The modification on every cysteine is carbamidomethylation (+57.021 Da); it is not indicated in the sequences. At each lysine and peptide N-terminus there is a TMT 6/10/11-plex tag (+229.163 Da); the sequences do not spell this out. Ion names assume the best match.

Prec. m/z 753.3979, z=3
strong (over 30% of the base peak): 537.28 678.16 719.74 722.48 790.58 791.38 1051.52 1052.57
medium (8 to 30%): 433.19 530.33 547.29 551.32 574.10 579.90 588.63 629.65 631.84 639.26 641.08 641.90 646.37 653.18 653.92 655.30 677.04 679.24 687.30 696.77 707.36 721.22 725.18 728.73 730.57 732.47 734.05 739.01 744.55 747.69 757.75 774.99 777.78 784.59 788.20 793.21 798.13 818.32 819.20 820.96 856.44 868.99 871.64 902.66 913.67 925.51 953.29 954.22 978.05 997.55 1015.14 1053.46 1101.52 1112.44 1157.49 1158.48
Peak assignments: y_2 at 433.19; y_3 at 547.29; b_7 2+ at 579.90; b_8 2+ at 653.18; y_4 at 678.16; b_10 2+ at 791.38; y_5 at 793.21; b_11 2+ at 856.44; y_6 at 953.29; b_6 at 1101.52; y_8 at 1157.49
Candidate: GKPCTVGFCDMNGK [very high, 99%]
PTMs: only the fixed ones; Formula: C88[13C]12H163N22[15N]3O27S3; Mass error: +4.1 ppm; Protein's organism: Homo sapiens; Measured neutral mass: 2257.172 Da; Order not fixed by the main ion series: G1-V6, G13-K14

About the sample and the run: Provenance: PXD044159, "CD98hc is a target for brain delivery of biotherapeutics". The sample was taken from Homo sapiens. Brain capillaries lysed in DDM buffer, sonicated, reduced/alkylated, TCA-precipitated, LysC/trypsin digested, TMT 10-plex labelled, pooled, high-pH reversed-phase fractionated into 8 fractions; LC-MS2/MS3 on Orbitrap Fusion. Proteolysis: trypsin. Which instrument and fragmentation? Orbitrap Fusion and CID. Expect fragment mass errors of up to 0.5 m/z.